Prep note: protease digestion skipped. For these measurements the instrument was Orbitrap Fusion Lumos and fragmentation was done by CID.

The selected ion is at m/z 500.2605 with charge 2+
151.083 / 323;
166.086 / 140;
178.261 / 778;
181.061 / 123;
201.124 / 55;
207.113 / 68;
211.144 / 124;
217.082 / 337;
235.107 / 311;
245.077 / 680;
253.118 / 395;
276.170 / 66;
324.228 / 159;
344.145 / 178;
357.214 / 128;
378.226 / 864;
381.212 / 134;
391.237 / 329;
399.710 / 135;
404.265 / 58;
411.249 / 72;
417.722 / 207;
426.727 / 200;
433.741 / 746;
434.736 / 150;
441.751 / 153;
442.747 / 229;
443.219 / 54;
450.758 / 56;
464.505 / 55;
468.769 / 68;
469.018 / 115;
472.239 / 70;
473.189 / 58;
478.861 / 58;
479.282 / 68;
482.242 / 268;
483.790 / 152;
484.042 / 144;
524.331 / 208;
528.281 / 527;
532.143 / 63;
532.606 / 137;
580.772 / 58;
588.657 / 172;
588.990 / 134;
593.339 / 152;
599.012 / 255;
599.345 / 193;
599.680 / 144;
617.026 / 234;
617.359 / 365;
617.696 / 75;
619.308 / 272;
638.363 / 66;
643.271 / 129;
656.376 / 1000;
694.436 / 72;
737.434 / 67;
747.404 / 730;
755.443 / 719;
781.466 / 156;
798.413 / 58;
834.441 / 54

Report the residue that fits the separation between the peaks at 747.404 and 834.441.
The spacing of 87.037 matches serine (S), whose residue mass is 87.032.

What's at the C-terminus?
Phenylalanine, written F.

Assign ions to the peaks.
{"166.09": "y1", "217.08": "a2", "235.11": "y2-H2O", "245.08": "b2", "253.12": "y2", "276.17": "KF internal", "344.15": "b3", "357.21": "EVK internal", "378.23": "y6++", "381.21": "y3", "404.27": "KFK internal", "417.72": "b7++", "433.74": "y7-H2O++", "442.75": "y7++", "472.24": "b4", "528.28": "y4", "619.31": "b5", "638.36": "y5-H2O", "656.38": "y5", "737.43": "y6-H2O", "747.40": "b6", "755.44": "y6", "834.44": "b7"}

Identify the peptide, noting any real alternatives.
{"DEVKFKSF": "very high, 99%"}